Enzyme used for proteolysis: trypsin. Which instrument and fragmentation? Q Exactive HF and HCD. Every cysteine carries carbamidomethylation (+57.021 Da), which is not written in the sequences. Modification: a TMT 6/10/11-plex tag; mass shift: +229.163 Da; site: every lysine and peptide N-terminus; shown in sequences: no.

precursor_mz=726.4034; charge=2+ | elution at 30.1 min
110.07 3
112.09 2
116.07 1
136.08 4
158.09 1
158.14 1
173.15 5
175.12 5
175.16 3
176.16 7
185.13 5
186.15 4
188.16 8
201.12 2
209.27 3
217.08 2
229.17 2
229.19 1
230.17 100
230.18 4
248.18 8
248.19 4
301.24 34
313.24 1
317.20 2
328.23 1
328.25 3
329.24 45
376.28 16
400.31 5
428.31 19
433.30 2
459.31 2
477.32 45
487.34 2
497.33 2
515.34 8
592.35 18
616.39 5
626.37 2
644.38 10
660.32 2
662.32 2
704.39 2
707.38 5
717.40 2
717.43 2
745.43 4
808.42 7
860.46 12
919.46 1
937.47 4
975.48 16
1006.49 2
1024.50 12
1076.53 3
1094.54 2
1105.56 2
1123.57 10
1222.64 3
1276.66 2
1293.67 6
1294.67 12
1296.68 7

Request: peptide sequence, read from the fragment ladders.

The neutral mass is 1450.792 Da for the 2+ precursor at m/z 726.4034.

Reading from the C-terminal end, the y series starts at water plus a proton (19.018):
y1 376.28: +357.26 = K(+229.16)
y2 477.32: +101.04 = T
y3 592.35: +115.03 = D
y4 707.38: +115.03 = maybe D
y5 808.42: +101.04 = T
y6 937.47: +129.05 = E
y7 1024.50: +87.03 = S
y8 1123.57: +99.07 = V
From the final y ion to the whole peptide (MH+): 328.23 = V with the terminal +229.16

Series: b; read from: N-terminus; start: a proton (1.007):
b1 329.24: +328.23 = V with the terminal +229.16
b2 428.31: +99.07 = V
b3 515.34: +87.03 = S
b4 644.38: +129.04 = E
b5 745.43: +101.05 = T
b6 860.46: +115.03 = maybe D
b7 975.48: +115.02 = D
b8 1076.53: +101.05 = T
Last b -> MH+ - H2O (whole peptide): 357.26 = K(+229.16)

What the steps support is VVSET{115.03}DTK; they leave the rest open.

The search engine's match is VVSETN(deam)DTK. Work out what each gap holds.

115.03 Da is N(deam), whose residues add up to 115.027.
Peptide mass: 1450.792 Da (calculated).

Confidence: almost certain
Peak labels: y1 = 376.28; y2 = 477.32; y3 = 592.35; y4 = 707.38; y5 = 808.42; y6 = 937.47; y7 = 1024.50; y8 = 1123.57; b1 = 329.24; b2 = 428.31; b3 = 515.34; b4 = 644.38; b5 = 745.43; b6 = 860.46; b7 = 975.48; b8 = 1076.53; y2-H2O = 459.31; y6-H2O = 919.46; y7-H2O = 1006.49; y8-H2O = 1105.56; b3-H2O = 497.33; b4-H2O = 626.37; a1 = 301.24; a2 = 400.31; a3 = 487.34; a4 = 616.39; a5 = 717.43; precursor-H2O(2+) = 717.40; int(SE) = 217.08; whole tag = 230.17